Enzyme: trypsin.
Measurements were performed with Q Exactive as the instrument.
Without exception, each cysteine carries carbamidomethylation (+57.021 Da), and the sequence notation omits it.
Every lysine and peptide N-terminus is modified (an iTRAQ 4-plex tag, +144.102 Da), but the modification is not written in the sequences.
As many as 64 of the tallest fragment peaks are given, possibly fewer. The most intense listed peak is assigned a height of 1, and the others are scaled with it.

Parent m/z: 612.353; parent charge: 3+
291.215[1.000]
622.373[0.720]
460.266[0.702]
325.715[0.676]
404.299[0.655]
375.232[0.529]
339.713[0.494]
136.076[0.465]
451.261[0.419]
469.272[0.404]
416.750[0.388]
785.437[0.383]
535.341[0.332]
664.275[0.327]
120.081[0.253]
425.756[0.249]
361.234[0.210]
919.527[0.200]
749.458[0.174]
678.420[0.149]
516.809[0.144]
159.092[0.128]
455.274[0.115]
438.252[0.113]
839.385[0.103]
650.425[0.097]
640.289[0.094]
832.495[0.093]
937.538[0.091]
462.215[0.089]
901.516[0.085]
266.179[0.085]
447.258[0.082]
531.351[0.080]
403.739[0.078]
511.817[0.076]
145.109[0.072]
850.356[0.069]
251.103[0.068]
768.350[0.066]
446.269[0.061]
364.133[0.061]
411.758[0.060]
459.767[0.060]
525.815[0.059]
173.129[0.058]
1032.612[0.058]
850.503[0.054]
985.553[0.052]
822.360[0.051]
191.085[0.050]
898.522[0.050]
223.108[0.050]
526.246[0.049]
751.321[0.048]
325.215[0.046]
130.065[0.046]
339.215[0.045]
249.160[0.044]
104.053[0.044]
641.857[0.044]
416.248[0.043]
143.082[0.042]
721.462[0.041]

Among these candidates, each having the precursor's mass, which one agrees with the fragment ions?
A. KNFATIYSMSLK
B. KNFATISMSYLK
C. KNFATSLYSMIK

Answer: C
In terms of matched b and y ions, the counts are 12 for A, 13 for B and 18 for C.

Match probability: 0.99
Fragment assignments: 291.215 (y1), 404.299 (y2), 535.341 (y3), 622.373 (y4), 785.437 (y5), 898.522 (y6), 985.553 (y7), 531.351 (b2), 266.179 (b2^2), 678.420 (b3), 339.713 (b3^2), 749.458 (b4), 375.232 (b4^2), 850.503 (b5), 425.756 (b5^2), 937.538 (b6), 469.272 (b6^2), 525.815 (b7^2), 832.495 (b5-H2O), 416.750 (b5-H2O^2), 919.527 (b6-H2O), 460.266 (b6-H2O^2), 1032.612 (b7-H2O), 516.809 (b7-H2O^2), 641.857 (b9-H2O^2), 650.425 (a3), 721.462 (a4), 223.108 (YS-CO internal), 251.103 (YS internal), 104.053 (M immonium), 120.081 (F immonium), 136.076 (Y immonium), 145.109 (tag ion)